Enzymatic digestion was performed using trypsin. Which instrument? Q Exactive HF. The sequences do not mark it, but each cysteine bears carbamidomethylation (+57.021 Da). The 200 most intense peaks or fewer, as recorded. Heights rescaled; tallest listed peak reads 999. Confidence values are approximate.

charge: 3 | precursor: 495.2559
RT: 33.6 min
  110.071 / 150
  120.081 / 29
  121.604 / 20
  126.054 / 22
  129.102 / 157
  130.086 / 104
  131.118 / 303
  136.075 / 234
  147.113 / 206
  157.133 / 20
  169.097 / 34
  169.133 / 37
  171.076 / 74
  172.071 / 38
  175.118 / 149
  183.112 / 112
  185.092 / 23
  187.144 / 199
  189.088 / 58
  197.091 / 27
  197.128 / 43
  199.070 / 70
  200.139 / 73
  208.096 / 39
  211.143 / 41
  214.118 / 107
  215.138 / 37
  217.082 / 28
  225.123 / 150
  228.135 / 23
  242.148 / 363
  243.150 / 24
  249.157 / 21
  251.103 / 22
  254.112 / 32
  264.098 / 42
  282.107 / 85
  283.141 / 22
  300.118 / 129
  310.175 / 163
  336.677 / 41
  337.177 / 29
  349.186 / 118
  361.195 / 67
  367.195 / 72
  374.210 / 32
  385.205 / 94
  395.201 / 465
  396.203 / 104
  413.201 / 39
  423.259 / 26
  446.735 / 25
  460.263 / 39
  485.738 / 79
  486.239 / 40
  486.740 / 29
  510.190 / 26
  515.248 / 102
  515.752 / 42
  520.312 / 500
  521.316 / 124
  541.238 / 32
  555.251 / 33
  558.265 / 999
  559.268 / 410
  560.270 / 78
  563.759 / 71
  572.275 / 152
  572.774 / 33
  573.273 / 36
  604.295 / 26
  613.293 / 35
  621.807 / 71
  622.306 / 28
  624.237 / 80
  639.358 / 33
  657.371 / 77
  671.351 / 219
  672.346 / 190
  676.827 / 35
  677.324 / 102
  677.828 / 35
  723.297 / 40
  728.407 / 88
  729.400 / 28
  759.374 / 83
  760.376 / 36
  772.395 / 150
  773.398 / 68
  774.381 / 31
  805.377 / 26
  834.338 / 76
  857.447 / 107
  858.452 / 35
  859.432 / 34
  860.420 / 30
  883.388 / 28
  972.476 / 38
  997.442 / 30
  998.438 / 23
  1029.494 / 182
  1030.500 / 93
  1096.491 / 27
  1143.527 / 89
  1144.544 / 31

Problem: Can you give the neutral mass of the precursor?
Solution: 1482.746 Da, where the mass equals 3 times (m/z − 1.00728).

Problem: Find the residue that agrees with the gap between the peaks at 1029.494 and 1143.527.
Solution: Gap 114.033: asparagine (N), residue mass 114.043.

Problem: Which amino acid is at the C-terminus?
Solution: K (lysine).

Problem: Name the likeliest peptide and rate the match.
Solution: IQVNGDEAHPLYK
Certainty: confident

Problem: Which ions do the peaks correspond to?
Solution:
| m/z | ion |
|---|---|
| 147.113 | y1 |
| 310.175 | y2 |
| 423.259 | y3 |
| 520.312 | y4 |
| 657.371 | y5 |
| 728.407 | y6 |
| 857.447 | y7 |
| 972.476 | y8 |
| 1029.494 | y9 |
| 515.248 | y9++ |
| 1143.527 | y10 |
| 572.275 | y10++ |
| 621.807 | y11++ |
| 242.148 | b2 |
| 129.102 | y1-H2O |
| 130.086 | y1-NH3 |
| 563.759 | y10-NH3++ |
| 613.293 | y11-NH3++ |
| 676.827 | y12-H2O++ |
| 677.324 | y12-NH3++ |
| 225.123 | b2-NH3 |
| 110.071 | imm H |
| 136.075 | imm Y |
| 243.150 | b2 isotope |
| 515.752 | y9++ isotope |
| 521.316 | y4 isotope |
| 572.774 | y10++ isotope |
| 573.273 | y10++ 2nd isotope |
| 622.306 | y11++ isotope |
| 677.828 | y12-NH3++ isotope |
| 858.452 | y7 isotope |
| 1030.500 | y9 isotope |
Probable second peptide in the scan: ESTIYGYR (2+), giving y1 175.118, b2 217.082, y3 395.201, y4 558.265, y5 671.351, y6 772.395, y7 859.432